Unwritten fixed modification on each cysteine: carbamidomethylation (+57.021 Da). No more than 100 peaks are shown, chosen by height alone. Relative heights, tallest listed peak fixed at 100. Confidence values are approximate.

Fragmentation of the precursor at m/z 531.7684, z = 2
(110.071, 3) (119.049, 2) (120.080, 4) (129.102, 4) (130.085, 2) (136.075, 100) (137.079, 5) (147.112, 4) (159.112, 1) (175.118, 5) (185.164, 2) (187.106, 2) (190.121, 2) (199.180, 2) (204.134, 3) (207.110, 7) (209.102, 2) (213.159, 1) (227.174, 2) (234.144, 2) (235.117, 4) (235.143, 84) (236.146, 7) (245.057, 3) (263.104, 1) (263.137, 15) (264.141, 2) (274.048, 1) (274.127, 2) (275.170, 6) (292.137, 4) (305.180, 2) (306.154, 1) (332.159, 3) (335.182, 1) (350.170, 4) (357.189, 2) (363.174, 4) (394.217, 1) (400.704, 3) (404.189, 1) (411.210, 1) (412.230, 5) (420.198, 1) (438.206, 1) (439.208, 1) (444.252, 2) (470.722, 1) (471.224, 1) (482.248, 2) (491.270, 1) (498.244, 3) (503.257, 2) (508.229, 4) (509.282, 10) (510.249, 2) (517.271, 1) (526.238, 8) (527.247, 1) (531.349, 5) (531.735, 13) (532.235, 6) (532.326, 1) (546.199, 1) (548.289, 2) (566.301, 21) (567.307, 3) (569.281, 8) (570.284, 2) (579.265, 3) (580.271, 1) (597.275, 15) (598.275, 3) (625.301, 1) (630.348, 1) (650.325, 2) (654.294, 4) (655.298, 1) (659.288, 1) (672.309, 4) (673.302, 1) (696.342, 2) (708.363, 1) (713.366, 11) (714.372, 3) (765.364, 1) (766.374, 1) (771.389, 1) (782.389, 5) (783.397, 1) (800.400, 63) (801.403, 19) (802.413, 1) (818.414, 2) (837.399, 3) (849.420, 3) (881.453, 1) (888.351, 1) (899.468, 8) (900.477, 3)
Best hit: YVSSEHKGR
Estimated confidence: leaning, 80%
Fragment assignments:
136.075  immonium Y
235.143  a2
800.400  y7
801.403  y7 isotope
263.137  b2
713.366  y6
899.468  y8
236.146  a2 isotope
175.118  y1
137.079  immonium Y isotope
782.389  y7-H2O
350.170  b3
110.071  immonium H
900.477  y8 isotope
332.159  b3-H2O
400.704  y7^2
714.372  y6 isotope
187.106  internal VS
357.189  y6^2
696.342  y6-NH3
264.141  b2 isotope
783.397  y7-H2O isotope
802.413  y7 2nd isotope
159.112  internal VS-CO
881.453  y8-H2O

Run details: The biological source of the sample is Homo sapiens. Recorded for this sample: strain: A549; material: cell lysate immunoprecipitate; extract: anti-FLAG immunoprecipitation. Proteins were digested with trypsin. Which instrument and fragmentation? Orbitrap Exploris 480 and HCD.